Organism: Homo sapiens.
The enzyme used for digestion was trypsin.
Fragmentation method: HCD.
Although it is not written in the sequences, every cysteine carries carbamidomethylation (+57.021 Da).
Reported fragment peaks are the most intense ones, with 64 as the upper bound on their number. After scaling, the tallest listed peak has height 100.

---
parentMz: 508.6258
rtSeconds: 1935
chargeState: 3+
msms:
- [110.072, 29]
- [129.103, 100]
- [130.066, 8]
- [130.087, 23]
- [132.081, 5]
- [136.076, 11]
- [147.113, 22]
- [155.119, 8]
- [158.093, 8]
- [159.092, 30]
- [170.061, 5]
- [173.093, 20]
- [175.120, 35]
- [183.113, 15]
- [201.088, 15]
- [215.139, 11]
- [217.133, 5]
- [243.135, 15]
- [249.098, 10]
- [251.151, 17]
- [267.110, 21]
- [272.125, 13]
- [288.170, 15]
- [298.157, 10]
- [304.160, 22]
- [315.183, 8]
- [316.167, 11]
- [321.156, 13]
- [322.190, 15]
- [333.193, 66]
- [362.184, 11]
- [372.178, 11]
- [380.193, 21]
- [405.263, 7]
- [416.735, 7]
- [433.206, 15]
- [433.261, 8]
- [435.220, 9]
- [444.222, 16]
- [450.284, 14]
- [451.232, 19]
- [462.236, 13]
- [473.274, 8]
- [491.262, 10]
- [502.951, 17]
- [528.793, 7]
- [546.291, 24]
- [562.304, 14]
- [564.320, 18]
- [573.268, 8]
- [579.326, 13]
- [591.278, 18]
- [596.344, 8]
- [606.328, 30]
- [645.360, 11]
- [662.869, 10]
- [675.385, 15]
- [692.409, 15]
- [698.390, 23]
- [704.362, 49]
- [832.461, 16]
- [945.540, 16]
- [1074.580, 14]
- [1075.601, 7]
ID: KALHELKLEEWK [confident, 99%]
Error: +3.2 ppm
Intensity explained: 73%
Bonds covered: 11 of 11
Protein match: Complex I assembly factor TIMMDC1, mitochondrial (TIMMDC1, Q9NPL8)
Residues: 226-237
Organism: Homo sapiens
Measured neutral mass: 1522.856 Da
Fragment matches: 147.11 y1; 333.19 y2; 462.24 y3; 591.28 y4; 704.36 y5; 832.46 y6; 416.74 y6^2; 945.54 y7; 473.27 y7^2; 1074.58 y8; 606.33 y9^2; 662.87 y10^2; 698.39 y11^2; 450.28 b4; 579.33 b5; 692.41 b6; 596.34 b10^2; 129.10 y1-H2O; 130.09 y1-NH3; 315.18 y2-H2O; 316.17 y2-NH3; 444.22 y3-H2O; 573.27 y4-H2O; 528.79 y8-H2O^2; 183.11 b2-NH3; 433.26 b4-NH3; 217.13 b4-NH3^2; 562.30 b5-NH3; 675.39 b6-NH3; 502.95 p-NH3^3; 215.14 int EL-CO; 243.14 int EL; 249.10 int HE-H2O; 251.15 int LH; 267.11 int HE; 322.19 int ALH; 362.18 int LHE-H2O; 372.18 int LEE; 380.19 int LHE; 451.23 int ALHE; 110.07 immonium H; 159.09 immonium W